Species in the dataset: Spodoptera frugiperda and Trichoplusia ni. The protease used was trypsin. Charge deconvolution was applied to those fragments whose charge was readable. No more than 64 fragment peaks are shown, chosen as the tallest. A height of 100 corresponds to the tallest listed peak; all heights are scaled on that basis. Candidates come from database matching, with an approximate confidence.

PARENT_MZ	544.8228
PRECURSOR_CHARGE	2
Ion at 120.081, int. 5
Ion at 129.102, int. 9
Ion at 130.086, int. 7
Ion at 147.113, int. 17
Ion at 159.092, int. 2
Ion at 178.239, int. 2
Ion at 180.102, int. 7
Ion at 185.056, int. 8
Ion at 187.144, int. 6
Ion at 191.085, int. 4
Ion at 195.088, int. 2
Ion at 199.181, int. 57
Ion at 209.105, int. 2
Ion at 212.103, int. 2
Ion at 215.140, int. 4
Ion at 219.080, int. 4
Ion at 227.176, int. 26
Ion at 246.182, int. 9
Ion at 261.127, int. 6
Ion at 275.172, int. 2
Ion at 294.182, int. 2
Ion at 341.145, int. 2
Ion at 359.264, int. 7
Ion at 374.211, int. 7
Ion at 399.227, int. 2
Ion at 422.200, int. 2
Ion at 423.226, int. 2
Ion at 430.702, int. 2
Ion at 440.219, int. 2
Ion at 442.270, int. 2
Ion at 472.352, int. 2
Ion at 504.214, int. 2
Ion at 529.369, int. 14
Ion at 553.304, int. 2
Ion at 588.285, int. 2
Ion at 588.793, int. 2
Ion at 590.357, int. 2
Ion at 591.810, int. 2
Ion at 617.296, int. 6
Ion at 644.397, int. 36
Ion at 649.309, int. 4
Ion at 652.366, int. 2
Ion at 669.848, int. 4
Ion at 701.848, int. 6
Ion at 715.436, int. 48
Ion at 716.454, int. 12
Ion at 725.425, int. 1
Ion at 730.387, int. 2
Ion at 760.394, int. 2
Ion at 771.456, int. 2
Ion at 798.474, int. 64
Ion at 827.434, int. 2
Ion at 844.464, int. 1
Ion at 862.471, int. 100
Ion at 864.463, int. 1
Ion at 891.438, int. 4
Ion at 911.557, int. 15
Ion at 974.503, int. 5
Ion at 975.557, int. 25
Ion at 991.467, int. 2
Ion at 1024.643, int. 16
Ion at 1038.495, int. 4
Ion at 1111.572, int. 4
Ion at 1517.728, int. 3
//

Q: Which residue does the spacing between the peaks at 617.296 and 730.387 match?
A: Gap: 113.091 | Match: leucine or isoleucine (L/I) | Residue mass: 113.084

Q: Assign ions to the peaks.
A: 147.113 (y1 +K), 246.182 (y2 +V), 359.264 (y3 +L), 472.352 (y4 +L), 529.369 (y5 +G), 644.397 (y6 +N[Deamidated]), 715.436 (y7 +A), 862.471 (y8 +M[Oxidation]), 975.557 (y9 +L), 227.176 (b2 +LL), 374.211 (b3 +M[Oxidation]), 617.296 (b6 +AN[Deamidated]G), 730.387 (b7 +L), 129.102 (y1-H2O), 130.086 (y1-NH3), 798.474 (y8-CH4SO), 423.226 (y8-NH3++), 911.557 (y9-CH4SO), 199.181 (a2), 191.085 (internal-M[Oxidation]A-CO), 219.080 (internal-M[Oxidation]A), 261.127 (internal-LM[Oxidation]), 399.227 (internal-N[Deamidated]GLL)

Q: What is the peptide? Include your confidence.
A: LLM[Oxidation]AN[Deamidated]GLLVK
Confidence in the match: secure

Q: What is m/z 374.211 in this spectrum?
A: Ion: b3. m/z: 374.211. Corresponds to the first 3 residues (LLM), charge 1+.

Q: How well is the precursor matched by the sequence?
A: Calc. m/z 544.8228, error -0.1 ppm.